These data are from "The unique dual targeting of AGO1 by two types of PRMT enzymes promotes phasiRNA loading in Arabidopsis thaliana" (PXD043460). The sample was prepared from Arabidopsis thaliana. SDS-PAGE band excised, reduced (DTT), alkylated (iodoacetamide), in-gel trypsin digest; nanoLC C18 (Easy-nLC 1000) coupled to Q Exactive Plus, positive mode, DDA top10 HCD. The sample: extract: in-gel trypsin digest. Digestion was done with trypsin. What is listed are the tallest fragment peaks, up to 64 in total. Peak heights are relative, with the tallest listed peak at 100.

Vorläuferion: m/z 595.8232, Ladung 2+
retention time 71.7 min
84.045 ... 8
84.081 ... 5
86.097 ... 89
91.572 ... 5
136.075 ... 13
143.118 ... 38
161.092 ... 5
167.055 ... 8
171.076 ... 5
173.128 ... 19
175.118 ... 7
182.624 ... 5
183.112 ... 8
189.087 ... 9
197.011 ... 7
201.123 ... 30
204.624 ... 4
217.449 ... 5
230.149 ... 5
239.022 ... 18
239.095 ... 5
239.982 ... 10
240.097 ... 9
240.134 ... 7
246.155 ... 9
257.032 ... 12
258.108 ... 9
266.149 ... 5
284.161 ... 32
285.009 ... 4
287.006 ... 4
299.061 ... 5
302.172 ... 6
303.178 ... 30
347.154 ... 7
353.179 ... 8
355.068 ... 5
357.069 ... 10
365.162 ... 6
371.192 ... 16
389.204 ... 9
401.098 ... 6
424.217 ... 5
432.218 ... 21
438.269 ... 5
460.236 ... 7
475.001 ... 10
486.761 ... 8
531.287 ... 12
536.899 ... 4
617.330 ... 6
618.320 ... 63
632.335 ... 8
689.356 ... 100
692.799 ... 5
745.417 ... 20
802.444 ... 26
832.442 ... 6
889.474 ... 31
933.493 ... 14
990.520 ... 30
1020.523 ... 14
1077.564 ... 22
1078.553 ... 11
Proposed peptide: ISTSLASVE[Carbamidomethyl]AR
Posterior probability: 70%
Runners-up: anything else (30%)
Peaks accounted for:
84.045 ... 8 ?
84.081 ... 5 ?
86.097 ... 89 imm(L/I)
91.572 ... 5 ?
136.075 ... 13 ?
143.118 ... 38 ?
161.092 ... 5 int ST-CO
167.055 ... 8 ?
171.076 ... 5 int ST-H2O
173.128 ... 19 a2
175.118 ... 7 y1
182.624 ... 5 ?
183.112 ... 8 b2-H2O
189.087 ... 9 int ST
197.011 ... 7 ?
201.123 ... 30 b2
204.624 ... 4 ?
217.449 ... 5 ?
230.149 ... 5 ?
239.022 ... 18 ?
239.095 ... 5 ?
239.982 ... 10 ?
240.097 ... 9 int E[Carbamidomethyl]A-H2O
240.134 ... 7 ?
246.155 ... 9 y2
257.032 ... 12 ?
258.108 ... 9 int E[Carbamidomethyl]A
266.149 ... 5 ?
284.161 ... 32 b3-H2O
285.009 ... 4 ?
287.006 ... 4 ?
299.061 ... 5 ?
302.172 ... 6 b3
303.178 ... 30 ?
347.154 ... 7 ?
353.179 ... 8 ?
355.068 ... 5 ?
357.069 ... 10 ?
365.162 ... 6 ?
371.192 ... 16 b4-H2O
389.204 ... 9 b4
401.098 ... 6 ?
424.217 ... 5 ?
432.218 ... 21 y3
438.269 ... 5 ?
460.236 ... 7 ?
475.001 ... 10 ?
486.761 ... 8 y9-H2O++
531.287 ... 12 y4
536.899 ... 4 ?
617.330 ... 6 ?
618.320 ... 63 y5
632.335 ... 8 ?
689.356 ... 100 y6
692.799 ... 5 ?
745.417 ... 20 ?
802.444 ... 26 y7
832.442 ... 6 ?
889.474 ... 31 y8
933.493 ... 14 ?
990.520 ... 30 y9
1020.523 ... 14 ?
1077.564 ... 22 y10
1078.553 ... 11 ?